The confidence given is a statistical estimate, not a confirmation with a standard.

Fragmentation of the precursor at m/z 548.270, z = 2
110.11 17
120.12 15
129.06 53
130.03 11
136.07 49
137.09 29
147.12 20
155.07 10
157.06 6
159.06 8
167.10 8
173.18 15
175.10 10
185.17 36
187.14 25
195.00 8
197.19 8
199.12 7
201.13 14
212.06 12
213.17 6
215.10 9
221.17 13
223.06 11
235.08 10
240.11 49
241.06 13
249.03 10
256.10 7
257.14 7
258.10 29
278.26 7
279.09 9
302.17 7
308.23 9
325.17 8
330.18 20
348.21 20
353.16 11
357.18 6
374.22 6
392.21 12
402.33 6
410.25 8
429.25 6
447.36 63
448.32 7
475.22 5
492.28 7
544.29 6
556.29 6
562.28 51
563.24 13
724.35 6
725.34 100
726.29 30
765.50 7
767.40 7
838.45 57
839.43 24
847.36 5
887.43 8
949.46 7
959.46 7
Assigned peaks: y1 185.17, y2 348.21, y3 447.36, y4 562.28, y5 725.34, y6 838.45, b2 258.10, y1-H2O 167.10, y2-H2O 330.18, y3-H2O 429.25, y4-H2O 544.29, y7-NH3 949.46, b2-H2O 240.11, b3-H2O 353.16, Y immonium 136.07, y3 iso1 448.32, y4 iso1 563.24, y5 iso1 726.29, y6 iso1 839.43
Best hit: EQIYDVYR[+10.0083]
Confidence in the match: 99%
Modified residues: a heavy SILAC label on R8
Protein match: Eukaryotic initiation factor 4A-III (EIF4A3, P38919)
Protein's organism: Homo sapiens
Measured neutral mass: 1094.525 Da
Order taken from the database: E1-Q2

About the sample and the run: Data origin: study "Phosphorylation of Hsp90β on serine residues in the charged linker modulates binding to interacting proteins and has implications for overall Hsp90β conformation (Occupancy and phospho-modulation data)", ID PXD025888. The sample comes from Homo sapiens. Note that the instrument was Orbitrap Fusion. Fragment masses are of low resolution, good to about 0.5 m/z.